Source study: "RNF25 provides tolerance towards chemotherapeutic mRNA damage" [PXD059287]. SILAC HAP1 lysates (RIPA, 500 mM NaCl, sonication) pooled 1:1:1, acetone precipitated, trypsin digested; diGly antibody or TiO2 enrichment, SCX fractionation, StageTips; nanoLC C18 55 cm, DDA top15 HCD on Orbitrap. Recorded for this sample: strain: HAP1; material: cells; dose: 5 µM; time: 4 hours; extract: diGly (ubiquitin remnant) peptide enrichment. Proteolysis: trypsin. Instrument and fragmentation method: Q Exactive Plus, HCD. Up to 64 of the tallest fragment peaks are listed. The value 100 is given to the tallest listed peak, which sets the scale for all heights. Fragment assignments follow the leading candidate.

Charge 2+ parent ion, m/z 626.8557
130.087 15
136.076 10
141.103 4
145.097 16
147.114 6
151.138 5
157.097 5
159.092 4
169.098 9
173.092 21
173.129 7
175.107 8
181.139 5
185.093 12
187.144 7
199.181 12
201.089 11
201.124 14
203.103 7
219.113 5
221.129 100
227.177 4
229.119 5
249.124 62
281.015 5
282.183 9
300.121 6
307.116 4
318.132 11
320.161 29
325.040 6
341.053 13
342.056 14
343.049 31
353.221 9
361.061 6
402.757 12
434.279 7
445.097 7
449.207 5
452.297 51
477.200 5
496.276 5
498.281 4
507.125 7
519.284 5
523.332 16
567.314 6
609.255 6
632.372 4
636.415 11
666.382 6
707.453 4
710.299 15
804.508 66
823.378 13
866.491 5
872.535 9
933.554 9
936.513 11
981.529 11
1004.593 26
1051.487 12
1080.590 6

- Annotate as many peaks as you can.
  452.30  y4
523.33  y5
636.42  y6
707.45  y7
804.51  y8
402.76  y8^2
933.55  y9
1004.59  y10
249.12  b2
320.16  b3
449.21  b4
434.28  y4-H2O
1080.59  b11-H2O
221.13  a2
141.10  int(PA-CO)
157.10  int(PS-CO)
169.10  int(PA)
173.09  int(AE-CO)
173.13  int(SL-CO)
185.09  int(PS)
201.09  int(AE)
201.12  int(SL)
219.11  int(FA)
282.18  int(PAL)
353.22  int(PALA)

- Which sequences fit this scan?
  - TFAEPALAPSLK[Label:13C(6)15N(2)] (0.99)

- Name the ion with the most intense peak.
  m/z 221.129 corresponds to a2, i.e. the first 2 residues (TF), charge 1+, minus CO.

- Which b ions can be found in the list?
  b2, b3 and b4.

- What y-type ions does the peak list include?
  y4, y5, y6, y7, y8, y9 and y10.